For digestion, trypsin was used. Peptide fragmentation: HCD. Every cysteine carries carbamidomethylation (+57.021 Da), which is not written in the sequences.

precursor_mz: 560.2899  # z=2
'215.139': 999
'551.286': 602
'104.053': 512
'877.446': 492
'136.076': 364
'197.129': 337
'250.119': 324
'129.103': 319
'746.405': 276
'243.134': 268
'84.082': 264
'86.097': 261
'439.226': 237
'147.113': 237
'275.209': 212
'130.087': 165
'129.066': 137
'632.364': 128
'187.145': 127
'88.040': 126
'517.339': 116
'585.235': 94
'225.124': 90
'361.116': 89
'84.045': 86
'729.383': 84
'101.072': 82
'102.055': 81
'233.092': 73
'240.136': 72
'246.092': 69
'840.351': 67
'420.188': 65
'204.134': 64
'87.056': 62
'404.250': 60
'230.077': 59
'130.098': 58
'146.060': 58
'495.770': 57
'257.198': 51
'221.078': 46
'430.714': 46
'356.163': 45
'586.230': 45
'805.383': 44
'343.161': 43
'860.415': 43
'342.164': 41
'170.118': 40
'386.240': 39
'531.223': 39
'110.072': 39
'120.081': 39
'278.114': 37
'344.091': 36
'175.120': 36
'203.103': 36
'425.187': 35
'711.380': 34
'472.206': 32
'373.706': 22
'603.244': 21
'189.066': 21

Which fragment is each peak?
a2+ (215.139) | precursor-H2O++ (551.286) | imm. M (104.053) | y7+ (877.446) | y1-H2O+ (129.103) | y6+ (746.405) | b2+ (243.134) | imm. K-NH3 (84.082) | imm. L/I (86.097) | y7++ (439.226) | y1+ (147.113) | y2+ (275.209) | y1-NH3+ (130.087) | y5+ (632.364) | imm. D (88.040) | y4+ (517.339) | b5-H2O+ (585.235) | b2-H2O+ (225.124) | int. MND (361.116) | imm. E-H2O (84.045) | y6-NH3+ (729.383) | a1+ (102.055) | int. MN (246.092) | imm. N (87.056) | y3+ (404.250) | int. ND (230.077) | y8++ (495.770) | y2-H2O+ (257.198) | y7-NH3++ (430.714) | b3-H2O+ (356.163) | int. NDL (343.161) | y7-NH3+ (860.415) | y3-H2O+ (386.240) | int. NDLE (472.206) | y6++ (373.706) | b5+ (603.244)

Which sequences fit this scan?
EIMNDLEKK, 99%

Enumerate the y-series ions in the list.
y1, y2, y3, y4, y5, y6, y7 and y8.

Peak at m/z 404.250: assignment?
Ion: y3+. m/z: 404.250. Corresponds to the last 3 residues (EKK), charge 1+.